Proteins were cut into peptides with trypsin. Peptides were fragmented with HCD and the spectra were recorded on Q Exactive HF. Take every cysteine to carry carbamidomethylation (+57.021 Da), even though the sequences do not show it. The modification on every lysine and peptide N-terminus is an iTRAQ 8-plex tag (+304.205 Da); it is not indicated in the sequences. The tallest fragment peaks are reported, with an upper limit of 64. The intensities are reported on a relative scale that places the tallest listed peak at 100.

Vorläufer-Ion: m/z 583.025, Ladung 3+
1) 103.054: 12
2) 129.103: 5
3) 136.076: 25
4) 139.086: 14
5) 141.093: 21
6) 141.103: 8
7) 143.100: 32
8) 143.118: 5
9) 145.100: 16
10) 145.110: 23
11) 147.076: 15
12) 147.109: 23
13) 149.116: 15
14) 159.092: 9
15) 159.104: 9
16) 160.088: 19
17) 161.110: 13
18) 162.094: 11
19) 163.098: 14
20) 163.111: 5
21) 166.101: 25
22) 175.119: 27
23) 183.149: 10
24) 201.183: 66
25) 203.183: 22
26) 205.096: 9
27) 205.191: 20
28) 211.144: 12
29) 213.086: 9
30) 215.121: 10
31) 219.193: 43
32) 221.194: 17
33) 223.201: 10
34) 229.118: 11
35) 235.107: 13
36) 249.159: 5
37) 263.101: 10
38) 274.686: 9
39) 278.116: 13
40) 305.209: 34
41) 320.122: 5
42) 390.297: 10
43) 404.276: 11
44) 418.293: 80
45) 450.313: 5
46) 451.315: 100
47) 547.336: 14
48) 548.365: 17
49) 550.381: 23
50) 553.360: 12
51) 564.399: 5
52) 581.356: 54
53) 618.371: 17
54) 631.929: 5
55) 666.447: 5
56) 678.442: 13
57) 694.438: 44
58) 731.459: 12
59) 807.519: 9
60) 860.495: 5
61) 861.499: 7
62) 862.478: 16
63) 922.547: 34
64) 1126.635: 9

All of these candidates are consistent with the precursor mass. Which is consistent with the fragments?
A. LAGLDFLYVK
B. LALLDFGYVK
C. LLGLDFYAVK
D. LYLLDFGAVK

D, which is LYLLDFGAVK.

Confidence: 99%
Peaks accounted for: 451.315 [y1], 418.293 [b1], 581.356 [b2], 694.438 [b3], 305.209 [cleaved tag], 922.547 [b5], 136.076 [Imm-Y], 550.381 [y2], 678.442 [y4], 553.360 [a2], 390.297 [a1], 807.519 [b4], 1126.635 [b7], 320.122 [int(DFG)], 666.447 [a3]